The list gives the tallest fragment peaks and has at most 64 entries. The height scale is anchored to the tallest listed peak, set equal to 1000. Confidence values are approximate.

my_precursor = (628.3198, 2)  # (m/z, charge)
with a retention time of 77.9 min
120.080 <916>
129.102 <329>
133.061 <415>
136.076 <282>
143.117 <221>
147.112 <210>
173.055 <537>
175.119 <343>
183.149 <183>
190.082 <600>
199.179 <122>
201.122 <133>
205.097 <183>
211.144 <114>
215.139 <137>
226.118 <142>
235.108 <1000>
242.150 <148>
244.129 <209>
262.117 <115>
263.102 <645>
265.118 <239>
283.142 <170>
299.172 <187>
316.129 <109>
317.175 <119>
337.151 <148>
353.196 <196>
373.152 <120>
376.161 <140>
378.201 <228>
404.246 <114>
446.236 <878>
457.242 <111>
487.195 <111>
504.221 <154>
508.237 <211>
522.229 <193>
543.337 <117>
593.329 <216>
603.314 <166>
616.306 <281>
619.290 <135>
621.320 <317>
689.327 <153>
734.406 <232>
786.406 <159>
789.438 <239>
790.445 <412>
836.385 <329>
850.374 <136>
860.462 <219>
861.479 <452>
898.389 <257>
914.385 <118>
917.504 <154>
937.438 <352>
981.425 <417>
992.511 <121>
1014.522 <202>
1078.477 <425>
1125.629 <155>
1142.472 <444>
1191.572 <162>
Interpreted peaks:
mz,ion
133.061,y1
190.082,y2
337.151,y3
522.229,y5
244.129,b2
508.237,b4
621.320,b5
734.406,b6
173.055,y2-NH3
376.161,y4-H2O
226.118,b2-H2O
603.314,b5-H2O
593.329,a5
262.117,int(GFG)
299.172,int(IQG)
378.201,int(TYI)
446.236,int(IQGF)
120.080,immonium F
136.076,immonium Y
First choice: DKTYIIQGFGN
Est. probability: 99%
Competing matches: none close
Mods: none
Elemental formula: C57H86N14O18
Explained intensity: 37%

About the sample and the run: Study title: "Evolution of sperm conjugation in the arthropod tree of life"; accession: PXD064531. The sample: organism: Cuerna striata; material: spermatostyles (pooled from several males); extract: SDS-PAGE gel slice, in-gel tryptic digest; fraction: gel slice 2. Protease: trypsin. Instrument for these spectra: Orbitrap Fusion Lumos.